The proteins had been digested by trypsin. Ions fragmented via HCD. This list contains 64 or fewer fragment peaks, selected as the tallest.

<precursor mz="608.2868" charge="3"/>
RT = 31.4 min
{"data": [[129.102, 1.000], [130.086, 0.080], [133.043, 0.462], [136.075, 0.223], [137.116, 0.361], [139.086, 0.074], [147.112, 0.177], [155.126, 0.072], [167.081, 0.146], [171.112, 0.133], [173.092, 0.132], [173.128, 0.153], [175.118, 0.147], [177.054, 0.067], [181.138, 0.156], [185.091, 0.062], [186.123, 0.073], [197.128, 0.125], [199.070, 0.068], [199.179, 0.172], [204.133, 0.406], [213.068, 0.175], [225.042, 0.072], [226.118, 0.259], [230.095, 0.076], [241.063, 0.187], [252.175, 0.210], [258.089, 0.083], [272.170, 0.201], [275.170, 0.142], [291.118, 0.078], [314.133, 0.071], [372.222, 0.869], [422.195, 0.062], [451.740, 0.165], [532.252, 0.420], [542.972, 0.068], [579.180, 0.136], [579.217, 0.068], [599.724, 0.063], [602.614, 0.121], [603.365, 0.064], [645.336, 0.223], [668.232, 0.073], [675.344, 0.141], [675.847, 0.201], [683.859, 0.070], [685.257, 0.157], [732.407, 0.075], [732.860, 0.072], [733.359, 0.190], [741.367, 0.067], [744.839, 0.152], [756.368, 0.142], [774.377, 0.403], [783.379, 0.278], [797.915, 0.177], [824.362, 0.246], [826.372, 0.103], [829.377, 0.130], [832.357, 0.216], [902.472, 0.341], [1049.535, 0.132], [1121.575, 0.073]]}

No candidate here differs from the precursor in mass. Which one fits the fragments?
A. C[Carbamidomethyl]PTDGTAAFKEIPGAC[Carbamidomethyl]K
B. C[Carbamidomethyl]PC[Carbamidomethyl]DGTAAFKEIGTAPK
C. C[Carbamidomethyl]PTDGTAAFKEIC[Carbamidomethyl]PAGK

C = C[Carbamidomethyl]PTDGTAAFKEIC[Carbamidomethyl]PAGK.

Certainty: 0.99
Peak labels:
129.102,y1-H2O+
130.086,y1-NH3+
133.043,a1+
147.112,y1+
173.092,int TA
186.123,y2-H2O+
204.133,y2+
226.118,int PAG
230.095,a2+
258.089,b2+
275.170,y3+
314.133,int PTD
372.222,y4+
451.740,y8++
532.252,y5+
602.614,precursor-NH3+++
645.336,y6+
675.344,y13++
675.847,y13++ 13C
685.257,b7-H2O+
732.860,y14++
756.368,y7-H2O+
774.377,y7+
783.379,y15++
902.472,y8+
1049.535,y9+